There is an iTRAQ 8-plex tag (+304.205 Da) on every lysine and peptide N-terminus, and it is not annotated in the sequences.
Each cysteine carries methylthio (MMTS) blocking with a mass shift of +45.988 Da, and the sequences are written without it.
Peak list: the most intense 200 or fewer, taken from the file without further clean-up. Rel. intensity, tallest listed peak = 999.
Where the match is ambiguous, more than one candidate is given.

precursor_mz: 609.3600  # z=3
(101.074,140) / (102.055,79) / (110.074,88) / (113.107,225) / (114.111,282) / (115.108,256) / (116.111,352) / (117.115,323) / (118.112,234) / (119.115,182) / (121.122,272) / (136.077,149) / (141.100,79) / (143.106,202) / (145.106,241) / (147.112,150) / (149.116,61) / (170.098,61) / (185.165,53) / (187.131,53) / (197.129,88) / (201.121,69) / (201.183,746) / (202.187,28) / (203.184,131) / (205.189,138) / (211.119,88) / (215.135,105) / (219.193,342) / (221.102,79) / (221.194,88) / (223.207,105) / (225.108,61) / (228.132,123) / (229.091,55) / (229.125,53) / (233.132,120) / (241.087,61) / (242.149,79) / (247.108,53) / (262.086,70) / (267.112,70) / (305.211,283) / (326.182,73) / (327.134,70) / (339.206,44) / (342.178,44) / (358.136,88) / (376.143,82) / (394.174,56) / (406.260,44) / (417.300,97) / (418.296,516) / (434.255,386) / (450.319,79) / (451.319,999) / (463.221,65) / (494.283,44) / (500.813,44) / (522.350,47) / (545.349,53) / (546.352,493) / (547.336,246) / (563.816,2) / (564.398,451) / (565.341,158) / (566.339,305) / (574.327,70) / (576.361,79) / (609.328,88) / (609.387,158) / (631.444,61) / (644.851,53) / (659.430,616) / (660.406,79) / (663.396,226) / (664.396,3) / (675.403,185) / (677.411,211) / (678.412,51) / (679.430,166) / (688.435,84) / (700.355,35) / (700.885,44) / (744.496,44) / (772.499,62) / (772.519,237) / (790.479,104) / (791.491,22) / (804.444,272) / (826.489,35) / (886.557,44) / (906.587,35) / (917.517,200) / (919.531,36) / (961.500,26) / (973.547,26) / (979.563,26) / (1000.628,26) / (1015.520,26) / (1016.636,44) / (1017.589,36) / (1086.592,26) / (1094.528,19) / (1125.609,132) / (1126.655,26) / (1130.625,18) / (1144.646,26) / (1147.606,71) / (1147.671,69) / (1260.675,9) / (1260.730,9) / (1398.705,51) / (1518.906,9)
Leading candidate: IQLINNM(ox)LDK (prob. 0.99)
PTMs: oxidation on M7
Elemental formula: C66[13C]14H140N20[15N]2O23S
Share of listed intensity explained: 40%
Bond coverage: 9 of 9
Protein's organism: Homo sapiens
Observed mass: 1825.058 Da
Peak annotations:
113.107 tag reporter
114.111 tag reporter
115.108 tag reporter
116.111 tag reporter
117.115 tag reporter
118.112 tag reporter
119.115 tag reporter
121.122 tag reporter
305.211 tag ion
342.178 internal INN
418.296 b1
451.319 y1
546.352 b2
566.339 y2
631.444 a3
659.430 b3
679.430 y3
772.519 b4
886.557 b5
1000.628 b6
1130.625 b7-NH3
1260.730 b8

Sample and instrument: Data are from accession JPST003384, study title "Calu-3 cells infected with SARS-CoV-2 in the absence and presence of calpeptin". organism=Homo sapiens. Sample conditions: strain: Calu-3; material: cells. Peptides were generated by digestion with trypsin. The measurements were made on TripleTOF 5600.